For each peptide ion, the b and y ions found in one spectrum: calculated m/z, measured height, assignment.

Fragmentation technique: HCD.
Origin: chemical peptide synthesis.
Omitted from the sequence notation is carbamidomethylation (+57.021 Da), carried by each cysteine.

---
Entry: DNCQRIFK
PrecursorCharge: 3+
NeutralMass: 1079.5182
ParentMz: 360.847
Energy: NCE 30
msms:
  147.113: 10000  # y1
  147.594: 120  # y2^2
  204.136: 91  # y3^2
  230.077: 1744  # b2
  282.187: 5386  # y4^2
  294.181: 7051  # y2
  346.216: 4971  # y5^2
  390.108: 156  # b3
  407.265: 1510  # y3
  426.231: 6245  # y6^2
  483.253: 1133  # y7^2
  563.366: 1591  # y4
  674.267: 203  # b5
  691.425: 1351  # y5
  851.456: 351  # y6

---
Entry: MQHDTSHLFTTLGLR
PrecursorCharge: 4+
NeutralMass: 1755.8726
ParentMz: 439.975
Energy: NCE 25
msms:
  144.605: 60  # y2^2
  173.116: 47  # y3^2
  175.119: 1089  # y1
  229.658: 557  # y4^2
  260.106: 498  # b2
  280.182: 64  # y5^2
  288.203: 580  # y2
  345.224: 10000  # y3
  397.165: 167  # b3
  419.169: 1113  # b7^2
  458.309: 3298  # y4
  475.711: 2319  # b8^2
  549.245: 1998  # b9^2
  559.356: 494  # y5
  599.769: 1257  # b10^2
  613.240: 46  # b5
  650.293: 690  # b11^2
  660.404: 355  # y6
  700.272: 126  # b6
  807.472: 68  # y7
  837.331: 377  # b7
  950.415: 226  # b8
  1097.483: 71  # b9

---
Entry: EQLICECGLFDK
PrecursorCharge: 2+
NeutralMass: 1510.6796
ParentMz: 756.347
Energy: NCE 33
msms:
  147.113: 4900  # y1
  258.108: 9995  # b2
  262.140: 1934  # y2
  371.193: 3232  # b3
  409.208: 2805  # y3
  514.712: 1113  # y8^2
  579.314: 3335  # y5
  739.344: 2411  # y6
  868.387: 3545  # y7
  1028.418: 10000  # y8
  1141.502: 3267  # y9
  1254.586: 3997  # y10

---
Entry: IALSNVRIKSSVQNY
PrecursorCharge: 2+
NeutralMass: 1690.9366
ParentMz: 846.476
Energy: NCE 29
msms:
  182.081: 3472  # y1
  185.128: 10000  # b2
  296.124: 3557  # y2
  298.213: 2021  # b3
  385.245: 883  # b4
  424.183: 4224  # y3
  499.287: 809  # b5
  598.356: 1098  # b6
  610.283: 833  # y5
  634.888: 984  # b12^2
  697.315: 1003  # y6
  697.873: 2161  # y12^2
  698.917: 4897  # b13^2
  755.939: 8032  # b14^2
  789.934: 3137  # y14^2
  825.410: 2040  # y7
  867.541: 3936  # b8
  995.636: 8037  # b9
  1082.668: 2297  # b10
  1094.595: 1768  # y9
  1169.700: 1549  # b11
  1268.769: 6333  # b12
  1307.707: 1184  # y11
  1394.739: 1858  # y12
  1396.827: 3264  # b13
  1507.823: 1179  # y13